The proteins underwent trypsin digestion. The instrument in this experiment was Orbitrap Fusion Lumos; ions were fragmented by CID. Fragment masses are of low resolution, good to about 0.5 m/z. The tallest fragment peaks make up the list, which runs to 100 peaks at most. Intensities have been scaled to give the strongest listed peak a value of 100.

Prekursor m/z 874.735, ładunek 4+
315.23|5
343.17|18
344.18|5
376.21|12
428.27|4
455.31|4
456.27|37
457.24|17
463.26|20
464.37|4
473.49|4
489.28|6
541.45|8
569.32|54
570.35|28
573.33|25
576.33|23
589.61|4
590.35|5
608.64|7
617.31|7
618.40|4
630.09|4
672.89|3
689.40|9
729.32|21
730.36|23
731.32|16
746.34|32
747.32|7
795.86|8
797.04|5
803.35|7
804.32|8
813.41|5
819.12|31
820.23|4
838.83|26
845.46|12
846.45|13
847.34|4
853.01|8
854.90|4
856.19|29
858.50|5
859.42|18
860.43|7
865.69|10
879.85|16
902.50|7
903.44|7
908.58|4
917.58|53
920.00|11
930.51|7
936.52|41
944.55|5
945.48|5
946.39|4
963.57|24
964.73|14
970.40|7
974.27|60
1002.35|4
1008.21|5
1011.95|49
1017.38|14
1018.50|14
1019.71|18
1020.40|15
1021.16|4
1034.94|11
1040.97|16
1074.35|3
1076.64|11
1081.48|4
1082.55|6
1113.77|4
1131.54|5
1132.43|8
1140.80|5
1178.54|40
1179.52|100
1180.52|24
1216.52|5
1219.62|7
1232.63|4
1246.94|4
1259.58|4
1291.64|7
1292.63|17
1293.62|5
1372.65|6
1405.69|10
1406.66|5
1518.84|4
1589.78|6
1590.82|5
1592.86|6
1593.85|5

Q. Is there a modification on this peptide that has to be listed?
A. Yes (a TMT 6/10/11-plex tag on the N-terminus and a TMT 6/10/11-plex tag on K29).

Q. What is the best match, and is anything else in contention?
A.
1) [TMT6plex]-AMQADISQAAQILSSDPSRTHQALGILSK[TMT6plex] 99%

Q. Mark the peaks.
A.
b26+++ 974.27
y24+++ or b24+++ 917.58
b27+++ 1011.95
b25+++ 936.52
b5+ 746.34
y13++ 819.12
b22+++ 856.19
b9++ 573.33
y16++ 963.57
y3+ 576.33
b5-NH3+ or b12++ 729.32
y2+ 463.26
b6+ 859.42
b28+++ 1040.97
y23+++ or b23+++ 879.85
y17++ 1020.40
y1+ 376.21
y18++ 1076.64
y15++ 920.00
y4+ 689.40
b5+ 13C 747.32
b6+ 13C 860.43
b21++ 1219.62
y19++ 1140.80
b10+ 1216.52
y2+ 13C 464.37

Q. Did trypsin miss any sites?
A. No cut occurred after R19, so the count is 1.

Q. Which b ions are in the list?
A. b5, b6, b9, b10, b21, b22, b25, b26, b27 and b28.

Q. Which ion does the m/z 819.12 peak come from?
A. m/z 819.12 represents y13++, namely the last 13 residues (PSRTHQALGILSK), charge 2+.

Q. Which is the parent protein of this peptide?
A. Lamina-associated polypeptide 2, isoform alpha (TMPO, P42166), residues 592 to 620.